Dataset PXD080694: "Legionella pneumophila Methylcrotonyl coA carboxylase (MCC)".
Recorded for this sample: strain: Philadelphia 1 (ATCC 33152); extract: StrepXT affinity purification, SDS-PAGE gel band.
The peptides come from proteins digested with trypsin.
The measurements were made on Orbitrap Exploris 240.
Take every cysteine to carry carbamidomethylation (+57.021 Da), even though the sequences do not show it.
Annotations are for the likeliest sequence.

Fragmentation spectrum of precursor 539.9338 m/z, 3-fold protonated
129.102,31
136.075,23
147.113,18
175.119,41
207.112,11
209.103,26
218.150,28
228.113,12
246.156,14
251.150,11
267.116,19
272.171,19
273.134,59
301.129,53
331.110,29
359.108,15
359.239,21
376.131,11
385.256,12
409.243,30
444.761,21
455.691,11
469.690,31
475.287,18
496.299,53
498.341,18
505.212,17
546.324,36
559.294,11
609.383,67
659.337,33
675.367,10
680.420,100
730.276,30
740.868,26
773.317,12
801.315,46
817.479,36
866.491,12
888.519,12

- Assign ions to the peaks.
  y1 175.119, y2 246.156, y3 359.239, y4 496.299, y5 609.383, y6 680.420, y7 817.479, y7 2+ 409.243, y8 888.519, y8 2+ 444.761, y10 2+ 559.294, y12 2+ 659.337, y13 2+ 740.868, b2 301.129, b6 730.276, b7 801.315, b8 2+ 469.690, b9 2+ 505.212, a2 273.134, a7 773.317, AH internal 209.103, LH internal 251.150, immonium Y 136.075

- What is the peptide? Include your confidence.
  HYAENDAHALHLAR
Reliability: almost certain, 99%

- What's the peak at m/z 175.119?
  m/z 175.119 = y1; the last residue (R), charge 1+.

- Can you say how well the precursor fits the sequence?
  The error is -0.8 ppm, given a calculated m/z of 539.9342.